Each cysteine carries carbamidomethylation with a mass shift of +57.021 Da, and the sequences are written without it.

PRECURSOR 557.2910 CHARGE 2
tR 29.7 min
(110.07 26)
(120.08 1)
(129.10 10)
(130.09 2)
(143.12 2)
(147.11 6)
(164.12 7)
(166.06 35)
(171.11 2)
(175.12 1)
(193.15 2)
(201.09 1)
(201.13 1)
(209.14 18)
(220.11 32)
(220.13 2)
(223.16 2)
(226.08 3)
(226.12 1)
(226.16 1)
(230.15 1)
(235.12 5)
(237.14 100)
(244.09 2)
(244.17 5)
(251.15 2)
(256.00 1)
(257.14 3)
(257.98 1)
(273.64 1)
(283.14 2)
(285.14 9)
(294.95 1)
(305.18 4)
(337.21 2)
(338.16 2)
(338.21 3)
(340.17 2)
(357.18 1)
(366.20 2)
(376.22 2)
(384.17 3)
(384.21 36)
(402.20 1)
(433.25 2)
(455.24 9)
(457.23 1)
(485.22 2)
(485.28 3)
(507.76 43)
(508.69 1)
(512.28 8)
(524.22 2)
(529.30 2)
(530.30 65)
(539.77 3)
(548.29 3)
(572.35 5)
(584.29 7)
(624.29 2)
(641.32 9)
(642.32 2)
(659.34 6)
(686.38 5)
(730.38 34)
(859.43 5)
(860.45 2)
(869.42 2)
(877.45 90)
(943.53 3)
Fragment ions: 110.07 = Imm-H | 120.08 = Imm-F | 129.10 = y1-H2O | 130.09 = y1-NH3 | 147.11 = y1 | 201.09 = int(AE) | 209.14 = a2 | 226.12 = int(PGA) | 230.15 = y2-H2O | 237.14 = b2 | 257.14 = y6-NH3++ | 283.14 = int(PGAG) | 285.14 = int(HF) | 305.18 = y3 | 357.18 = y8-NH3++ | 366.20 = b3-H2O | 376.22 = y4 | 384.21 = b3 | 433.25 = y5 | 455.24 = b4 | 485.22 = int(HFAE) | 507.76 = y10++ | 512.28 = y6-H2O | 530.30 = y6 | 548.29 = p-H2O++ | 584.29 = b5 | 641.32 = y7-H2O | 642.32 = y7-NH3 | 659.34 = y7 | 730.38 = y8 | 859.43 = y9-H2O | 877.45 = y9
Best candidate: VHFAEPGAGTK
Match probability: 0.99
Other candidates: none close
Chemical formula: C50H76N14O15
Precursor error: +5.4 ppm
Intensity explained: 77%
Cleavages seen: 9 of 10
Precursor neutral mass: 1112.567 Da
Stretches of unproven order: G9-T10

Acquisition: Organism of origin: Homo sapiens. Frag. method: HCD.